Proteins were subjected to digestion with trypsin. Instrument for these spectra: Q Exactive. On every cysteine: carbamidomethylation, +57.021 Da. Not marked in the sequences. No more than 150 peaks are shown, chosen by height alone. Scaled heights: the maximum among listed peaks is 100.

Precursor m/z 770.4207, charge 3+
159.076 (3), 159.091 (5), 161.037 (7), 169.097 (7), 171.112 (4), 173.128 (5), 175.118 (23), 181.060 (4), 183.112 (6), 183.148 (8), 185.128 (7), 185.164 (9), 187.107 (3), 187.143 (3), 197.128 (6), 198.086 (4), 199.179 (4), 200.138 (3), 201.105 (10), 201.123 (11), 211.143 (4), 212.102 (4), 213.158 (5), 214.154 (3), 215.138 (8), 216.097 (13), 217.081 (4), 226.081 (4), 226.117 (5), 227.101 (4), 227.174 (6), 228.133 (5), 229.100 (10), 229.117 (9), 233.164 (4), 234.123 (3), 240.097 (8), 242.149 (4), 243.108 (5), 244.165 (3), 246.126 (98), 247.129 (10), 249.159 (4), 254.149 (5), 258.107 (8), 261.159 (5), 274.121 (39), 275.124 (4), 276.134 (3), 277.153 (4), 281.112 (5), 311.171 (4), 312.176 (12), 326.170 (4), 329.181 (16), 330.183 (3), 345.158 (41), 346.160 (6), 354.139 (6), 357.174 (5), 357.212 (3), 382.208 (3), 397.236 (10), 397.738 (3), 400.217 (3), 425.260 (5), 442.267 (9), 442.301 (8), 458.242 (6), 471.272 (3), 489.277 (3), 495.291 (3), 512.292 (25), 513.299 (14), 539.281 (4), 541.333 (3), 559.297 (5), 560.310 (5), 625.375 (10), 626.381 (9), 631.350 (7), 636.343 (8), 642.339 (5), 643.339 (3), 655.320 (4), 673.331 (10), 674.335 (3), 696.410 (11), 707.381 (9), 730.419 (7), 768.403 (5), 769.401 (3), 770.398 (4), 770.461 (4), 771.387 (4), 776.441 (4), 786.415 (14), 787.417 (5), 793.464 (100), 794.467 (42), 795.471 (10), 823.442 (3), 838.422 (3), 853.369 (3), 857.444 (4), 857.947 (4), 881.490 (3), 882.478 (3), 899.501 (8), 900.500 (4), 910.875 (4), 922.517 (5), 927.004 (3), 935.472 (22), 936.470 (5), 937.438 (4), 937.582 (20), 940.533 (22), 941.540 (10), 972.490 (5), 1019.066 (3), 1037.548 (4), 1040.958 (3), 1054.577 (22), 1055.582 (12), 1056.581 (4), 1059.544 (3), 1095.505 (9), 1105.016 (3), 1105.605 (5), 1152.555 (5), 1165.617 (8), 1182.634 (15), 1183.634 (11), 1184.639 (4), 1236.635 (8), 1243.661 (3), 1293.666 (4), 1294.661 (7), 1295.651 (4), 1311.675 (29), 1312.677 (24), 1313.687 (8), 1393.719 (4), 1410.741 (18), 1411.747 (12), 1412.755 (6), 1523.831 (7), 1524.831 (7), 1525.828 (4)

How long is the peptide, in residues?
20 amino acid residues.

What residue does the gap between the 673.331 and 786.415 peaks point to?
Subtraction gives 113.084, which matches the residue mass of leucine or isoleucine (L/I) (113.084).

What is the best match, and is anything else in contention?
CIALSQLLVEQNFPAISIHR, probability 99%

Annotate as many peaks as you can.
y1 +R at 175.12; y2 +H at 312.18; y3 +I at 425.26; y4 +S at 512.29; y5 +I at 625.38; y6 +A at 696.41; y7 +P at 793.46; y7++ at 397.24; y8 +F at 940.53; y9 +N at 1054.58; y10 +Q at 1182.63; y11 +E at 1311.68; y12 +V at 1410.74; y13 +L at 1523.83; b2 +CI at 274.12; b3 +A at 345.16; b4 +L at 458.24; b6 +SQ at 673.33; b7 +L at 786.42; b8 +L at 899.50; y7-NH3 at 776.44; y8-H2O at 922.52; y9-NH3 at 1037.55; y10-NH3 at 1165.62; y11-H2O at 1293.67; y12-NH3 at 1393.72; b6-H2O at 655.32; b7-H2O at 768.40; b8-H2O at 881.49; b8-NH3 at 882.48; b19-NH3++ at 1059.54; a2 at 246.13; internal PA at 169.10; internal LS-CO at 173.13; internal LS-H2O at 183.11; internal IA at 185.13; internal LV-CO at 185.16; internal SQ-H2O at 198.09; internal LL-CO at 199.18; internal LS at 201.12; internal LV at 213.16; internal QL-CO at 214.15; internal SQ at 216.10; internal LL at 227.17; internal VE at 229.12; internal EQ-H2O at 240.10; internal QL at 242.15; internal QN at 243.11; internal EQ at 258.11; internal LSQ-H2O at 311.17; internal LSQ at 329.18; internal VEQ at 357.17; internal ALSQ at 400.22; internal LSQL at 442.27; a2 M+1 at 247.13; b2 M+1 at 275.12; internal LSQ M+1 at 330.18; b3 M+1 at 346.16; y7++ M+1 at 397.74; y4 M+1 at 513.30; b6 M+1 at 674.34; b7-H2O M+1 at 769.40; b7 M+1 at 787.42; y7 M+1 at 794.47; y7 M+2 at 795.47; b8 M+1 at 900.50; y8 M+1 at 941.54; y9 M+1 at 1055.58; y9 M+2 at 1056.58; y10 M+1 at 1183.63; y10 M+2 at 1184.64; y11 M+1 at 1312.68; y11 M+2 at 1313.69; y12 M+1 at 1411.75; y12 M+2 at 1412.76; y13 M+1 at 1524.83; y13 M+2 at 1525.83

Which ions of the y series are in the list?
y1, y2, y3, y4, y5, y6, y7, y8, y9, y10, y11, y12 and y13.

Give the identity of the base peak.
Ion: y7. m/z: 793.464. Corresponds to the last 7 residues (PAISIHR), charge 1+.

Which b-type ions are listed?
b2, b3, b4, b6, b7 and b8.

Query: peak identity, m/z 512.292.
The signal at m/z 512.292 is annotated y4: the last 4 residues (SIHR), charge 1+.